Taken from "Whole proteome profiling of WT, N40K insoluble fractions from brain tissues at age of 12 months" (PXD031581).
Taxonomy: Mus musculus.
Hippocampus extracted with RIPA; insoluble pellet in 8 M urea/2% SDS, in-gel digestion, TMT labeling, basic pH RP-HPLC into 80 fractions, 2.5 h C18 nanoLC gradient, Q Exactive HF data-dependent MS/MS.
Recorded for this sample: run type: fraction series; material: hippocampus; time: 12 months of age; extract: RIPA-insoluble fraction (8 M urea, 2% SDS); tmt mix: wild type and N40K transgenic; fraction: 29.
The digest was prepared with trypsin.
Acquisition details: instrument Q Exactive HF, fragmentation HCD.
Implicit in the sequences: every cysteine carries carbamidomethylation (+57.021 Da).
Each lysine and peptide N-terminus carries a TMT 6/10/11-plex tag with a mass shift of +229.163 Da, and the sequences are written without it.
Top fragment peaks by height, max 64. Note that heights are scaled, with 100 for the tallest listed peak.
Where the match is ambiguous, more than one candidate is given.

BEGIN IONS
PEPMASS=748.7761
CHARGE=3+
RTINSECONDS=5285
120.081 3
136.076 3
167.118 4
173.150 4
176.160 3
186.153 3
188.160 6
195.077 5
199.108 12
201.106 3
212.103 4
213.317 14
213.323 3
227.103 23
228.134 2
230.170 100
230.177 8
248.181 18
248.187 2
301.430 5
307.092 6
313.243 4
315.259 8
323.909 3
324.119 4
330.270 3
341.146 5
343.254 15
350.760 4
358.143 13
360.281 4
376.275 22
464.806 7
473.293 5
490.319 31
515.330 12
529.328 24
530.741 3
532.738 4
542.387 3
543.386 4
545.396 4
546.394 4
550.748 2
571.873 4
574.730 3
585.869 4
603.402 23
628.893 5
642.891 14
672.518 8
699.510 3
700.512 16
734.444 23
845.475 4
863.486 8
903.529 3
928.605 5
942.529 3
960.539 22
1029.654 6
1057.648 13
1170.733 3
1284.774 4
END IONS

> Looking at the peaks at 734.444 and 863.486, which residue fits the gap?
The gap comes to 129.042. The residue that fits is glutamate (E), residue mass 129.043.

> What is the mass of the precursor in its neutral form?
The value is 2243.306 Da, the product of (m/z − 1.00728) and 3.

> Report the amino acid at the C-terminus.
K (lysine).

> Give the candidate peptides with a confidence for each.
LKPMEINPEMLNK (prob. 0.99)

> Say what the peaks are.
y1: 376.275
y2: 490.319
y3: 603.402
y4: 734.444
y5: 863.486
y6: 960.539
b1: 343.254
b2: 700.512
b2²⁺: 350.760
b4: 928.605
b4²⁺: 464.806
b5: 1057.648
b5²⁺: 529.328
b6: 1170.733
b6²⁺: 585.869
b7: 1284.774
b7²⁺: 642.891
y2-NH3: 473.293
y5-H2O: 845.475
y6-H2O: 942.529
a1: 315.259
a2: 672.518
a5: 1029.654
PE-CO internal: 199.108
NP internal: 212.103
PE internal: 227.103
IN internal: 228.134
NPE internal: 341.146
PME internal: 358.143
intact tag: 230.170

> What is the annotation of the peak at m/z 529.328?
You are looking at b5²⁺ at m/z 529.328, which corresponds to the first 5 residues (LKPME), charge 2+.

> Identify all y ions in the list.
y1, y2, y3, y4, y5 and y6.